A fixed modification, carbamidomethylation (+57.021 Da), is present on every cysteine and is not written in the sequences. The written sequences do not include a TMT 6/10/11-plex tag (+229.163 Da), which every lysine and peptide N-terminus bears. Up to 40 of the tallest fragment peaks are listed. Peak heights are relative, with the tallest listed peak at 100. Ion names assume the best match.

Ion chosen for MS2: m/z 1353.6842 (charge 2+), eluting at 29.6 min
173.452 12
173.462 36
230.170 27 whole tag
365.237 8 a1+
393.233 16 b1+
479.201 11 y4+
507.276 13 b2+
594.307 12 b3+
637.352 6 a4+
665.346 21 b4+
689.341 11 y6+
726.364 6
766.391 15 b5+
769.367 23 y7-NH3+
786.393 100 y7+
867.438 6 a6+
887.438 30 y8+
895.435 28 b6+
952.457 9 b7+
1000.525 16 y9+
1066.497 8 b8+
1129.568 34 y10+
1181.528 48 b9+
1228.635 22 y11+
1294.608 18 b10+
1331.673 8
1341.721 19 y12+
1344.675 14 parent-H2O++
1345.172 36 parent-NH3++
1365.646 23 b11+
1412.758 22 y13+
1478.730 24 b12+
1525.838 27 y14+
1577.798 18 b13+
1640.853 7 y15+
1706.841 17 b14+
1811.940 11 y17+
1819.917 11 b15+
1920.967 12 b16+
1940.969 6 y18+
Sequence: YNSATEGNDIALVEITPPISCGR (prob. 99%)
PTMs: only the fixed ones
Error: +0.2 ppm
Protein: Acrosin (ACR, P10323)
Organism: Homo sapiens
Observed mass: 2705.354 Da
Order not shown by the fragments: P18-I19, S20-R23

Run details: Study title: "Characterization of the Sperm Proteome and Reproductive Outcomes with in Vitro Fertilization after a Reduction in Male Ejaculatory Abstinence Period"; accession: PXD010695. Organism(s): Homo sapiens. Sample details: material: sperm from semen; clinical group: normal. Enzyme used for proteolysis: trypsin. Fragment spectra were generated by HCD and measured on Orbitrap Fusion.